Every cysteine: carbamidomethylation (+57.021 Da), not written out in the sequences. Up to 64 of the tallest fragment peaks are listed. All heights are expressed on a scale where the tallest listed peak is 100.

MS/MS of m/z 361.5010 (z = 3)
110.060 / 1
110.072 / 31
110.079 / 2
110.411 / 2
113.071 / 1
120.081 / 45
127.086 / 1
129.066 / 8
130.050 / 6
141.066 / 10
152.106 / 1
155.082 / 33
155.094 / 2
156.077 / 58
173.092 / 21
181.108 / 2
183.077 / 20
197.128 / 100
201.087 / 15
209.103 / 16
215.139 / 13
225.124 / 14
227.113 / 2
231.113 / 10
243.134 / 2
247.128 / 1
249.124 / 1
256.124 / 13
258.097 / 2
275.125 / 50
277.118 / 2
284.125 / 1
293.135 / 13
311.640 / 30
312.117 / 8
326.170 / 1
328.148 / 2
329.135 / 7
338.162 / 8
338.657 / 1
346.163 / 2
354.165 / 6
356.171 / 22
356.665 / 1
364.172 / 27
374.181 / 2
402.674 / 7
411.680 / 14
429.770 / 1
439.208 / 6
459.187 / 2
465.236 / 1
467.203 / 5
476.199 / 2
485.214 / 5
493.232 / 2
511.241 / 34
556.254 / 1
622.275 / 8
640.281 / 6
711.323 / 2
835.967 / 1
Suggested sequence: ELEAEFAHH - almost certain
Chemical formula: C48H67N13O16 | Monoisotopic mass: 1081.4829 Da | Bonds covered: 7 of 8 | Neutral mass: 1081.481 Da | Order not fixed by the main ion series: E1-L2
Fragment ions:
y1	156.077
y2-H2O	275.125
imm(F)	120.081
y4	511.241
imm(H)	110.072
y5-H2O++	311.640
y3	364.172
internal FAH	356.171
internal EA-CO	173.092
internal EA-H2O	183.077
internal AH	209.103
internal EA	201.087
y7-H2O++	411.680
b2-H2O	225.124
a2	215.139
y4++	256.124
y2	293.135
y5-H2O	622.275
b3-H2O	354.165
y5	640.281
internal EFAH	485.214
y3-H2O	346.163
y4-H2O	493.232
y6	711.323
b2	243.134
internal AH-CO	181.108
internal EF	277.118
internal EF-CO	249.124

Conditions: Sample organism: Homo sapiens. These are HCD spectra.